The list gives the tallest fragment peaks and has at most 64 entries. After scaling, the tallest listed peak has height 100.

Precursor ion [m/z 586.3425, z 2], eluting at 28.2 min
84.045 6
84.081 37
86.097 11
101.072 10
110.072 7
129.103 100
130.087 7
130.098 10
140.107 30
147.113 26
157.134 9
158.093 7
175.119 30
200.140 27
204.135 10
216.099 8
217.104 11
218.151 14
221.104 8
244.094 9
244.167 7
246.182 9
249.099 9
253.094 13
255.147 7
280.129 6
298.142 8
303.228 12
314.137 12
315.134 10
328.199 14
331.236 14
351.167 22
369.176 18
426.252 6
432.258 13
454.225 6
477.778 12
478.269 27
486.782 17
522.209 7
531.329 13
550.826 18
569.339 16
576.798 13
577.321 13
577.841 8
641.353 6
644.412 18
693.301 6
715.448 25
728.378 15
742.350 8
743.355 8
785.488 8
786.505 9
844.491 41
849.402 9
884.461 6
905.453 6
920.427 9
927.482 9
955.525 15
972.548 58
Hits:
1) AKQEALVKER | very strong
Molecular formula: C50H90N16O16
Calculated mass: 1170.6721 Da
Mass error: -1.4 ppm
Backbone bonds with an ion: 8 of 9
Neutral mass: 1170.670 Da
Identified fragments: E-H2O immonium 84.045; K-NH3 immonium 84.081; L/I immonium 86.097; Q immonium 101.072; y1-NH3+ 158.093; y1+ 175.119; b2+ 200.140; b3+ 328.199; b8-NH3++ 426.252; y3+ 432.258; y8-H2O++ 477.778; y8-NH3++ 478.269; y8++ 486.782; y4+ 531.329; y9++ 550.826; y5+ 644.412; y6+ 715.448; y7+ 844.491; y8-NH3+ 955.525; y8+ 972.548

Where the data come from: Taxonomy: Homo sapiens. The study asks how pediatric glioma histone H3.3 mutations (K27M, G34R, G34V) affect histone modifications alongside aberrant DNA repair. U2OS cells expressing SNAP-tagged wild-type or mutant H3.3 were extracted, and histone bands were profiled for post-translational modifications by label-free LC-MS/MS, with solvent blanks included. Conditions of this sample: strain: U2OS; material: cells (histone gel bands from total extract). The digesting enzyme was trypsin. Instrument and fragmentation method: Q Exactive HF, HCD.